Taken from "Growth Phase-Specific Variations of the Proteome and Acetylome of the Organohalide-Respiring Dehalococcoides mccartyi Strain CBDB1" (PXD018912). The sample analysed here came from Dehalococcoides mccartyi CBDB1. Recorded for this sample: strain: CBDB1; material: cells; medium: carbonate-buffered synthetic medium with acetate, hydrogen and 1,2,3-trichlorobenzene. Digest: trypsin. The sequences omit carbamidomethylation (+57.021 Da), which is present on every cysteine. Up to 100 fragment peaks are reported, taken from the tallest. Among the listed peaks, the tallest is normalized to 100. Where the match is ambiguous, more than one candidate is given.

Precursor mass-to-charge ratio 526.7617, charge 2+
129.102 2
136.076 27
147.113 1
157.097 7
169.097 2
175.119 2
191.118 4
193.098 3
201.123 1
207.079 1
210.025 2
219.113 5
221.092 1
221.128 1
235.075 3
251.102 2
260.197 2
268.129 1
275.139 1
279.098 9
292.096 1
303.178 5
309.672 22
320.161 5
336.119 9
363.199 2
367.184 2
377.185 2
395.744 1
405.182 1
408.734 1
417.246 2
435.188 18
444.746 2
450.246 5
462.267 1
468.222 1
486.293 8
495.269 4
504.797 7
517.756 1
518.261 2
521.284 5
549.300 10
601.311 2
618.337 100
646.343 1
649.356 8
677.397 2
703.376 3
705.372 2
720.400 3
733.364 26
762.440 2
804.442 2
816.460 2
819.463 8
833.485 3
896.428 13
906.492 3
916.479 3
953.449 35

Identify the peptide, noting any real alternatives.
VGYDPAFGAR
ID confidence: 99%

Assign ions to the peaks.
129.102 → a2+
136.076 → immonium Y
157.097 → b2+
169.097 → internal PA
175.119 → y1+
191.118 → internal AF-CO
193.098 → internal GY-CO
219.113 → internal AF
221.092 → internal GY
251.102 → internal YD-CO
279.098 → internal YD
303.178 → y3+
309.672 → y6++
320.161 → b3+
336.119 → internal GYD
367.184 → y7++
435.188 → b4+
450.246 → y4+
468.222 → y9-H2O++
517.756 → precursor-H2O++
521.284 → y5+
601.311 → y6-NH3+
618.337 → y6+
733.364 → y7+
896.428 → y8+
953.449 → y9+

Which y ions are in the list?
y1, y3, y4, y5, y6, y7, y8 and y9.

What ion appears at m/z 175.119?
Identity of m/z 175.119: y1+ - the last residue (R), charge 1+.